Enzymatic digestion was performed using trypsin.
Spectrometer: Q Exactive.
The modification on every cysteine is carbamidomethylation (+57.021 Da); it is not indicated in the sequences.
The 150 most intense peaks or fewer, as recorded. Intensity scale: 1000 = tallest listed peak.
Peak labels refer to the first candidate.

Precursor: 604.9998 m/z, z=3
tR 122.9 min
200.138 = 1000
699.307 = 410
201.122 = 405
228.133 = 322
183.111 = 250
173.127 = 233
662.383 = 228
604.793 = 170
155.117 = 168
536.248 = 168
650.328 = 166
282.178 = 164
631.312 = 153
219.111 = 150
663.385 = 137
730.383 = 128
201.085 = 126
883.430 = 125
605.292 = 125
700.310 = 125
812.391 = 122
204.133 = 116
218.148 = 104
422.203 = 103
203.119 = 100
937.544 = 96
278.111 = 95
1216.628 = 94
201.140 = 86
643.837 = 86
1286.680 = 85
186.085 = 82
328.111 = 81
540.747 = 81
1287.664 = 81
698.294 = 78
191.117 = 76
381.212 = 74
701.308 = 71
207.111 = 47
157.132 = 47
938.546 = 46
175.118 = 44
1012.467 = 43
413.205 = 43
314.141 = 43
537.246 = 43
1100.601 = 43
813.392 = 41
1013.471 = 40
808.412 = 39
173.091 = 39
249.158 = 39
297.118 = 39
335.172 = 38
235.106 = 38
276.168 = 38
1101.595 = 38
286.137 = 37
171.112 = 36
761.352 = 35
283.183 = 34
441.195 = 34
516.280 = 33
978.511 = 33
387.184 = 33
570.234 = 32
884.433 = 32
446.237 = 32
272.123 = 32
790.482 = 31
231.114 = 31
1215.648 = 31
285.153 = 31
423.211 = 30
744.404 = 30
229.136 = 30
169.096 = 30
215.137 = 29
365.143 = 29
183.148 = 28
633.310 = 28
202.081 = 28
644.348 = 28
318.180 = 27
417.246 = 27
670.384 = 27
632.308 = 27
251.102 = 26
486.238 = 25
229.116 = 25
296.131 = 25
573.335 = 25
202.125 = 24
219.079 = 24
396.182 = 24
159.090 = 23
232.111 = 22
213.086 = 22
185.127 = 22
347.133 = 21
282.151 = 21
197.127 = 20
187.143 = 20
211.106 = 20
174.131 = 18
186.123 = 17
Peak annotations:
| m/z | ion |
|---|---|
| 218.15 | y2 |
| 381.21 | y3 |
| 662.38 | y6 |
| 790.48 | y7 |
| 937.54 | y8 |
| 1100.60 | y9 |
| 1215.65 | y10 |
| 1286.68 | y11 |
| 643.84 | y11^2 |
| 228.13 | b2 |
| 201.12 | y2-17 |
| 211.11 | b2-17 |
| 200.14 | a2 |
| 282.18 | internal PAL |
| 286.14 | internal VAD |
| 387.18 | internal TVAD |
| 516.28 | internal PALYA |
| 201.14 | a2+i |
| 202.13 | y2-17+i |
| 229.14 | b2+i |
| 283.18 | internal PAL+i |
| 663.39 | y6+i |
| 938.55 | y8+i |
| 1101.60 | y9+i |
First choice: NIVTVADYFKPALYAK
Estimated confidence: 99%
Chemical formula: C87H133N19O23 | Monoisotopic mass: 1811.9822 Da | Precursor mass error: -2.5 ppm | Share of listed intensity explained: 37% | Bond coverage: 9 of 15 | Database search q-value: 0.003 | Order not shown by the fragments: N1-I2, V3-V5, P11-L13, A15-K16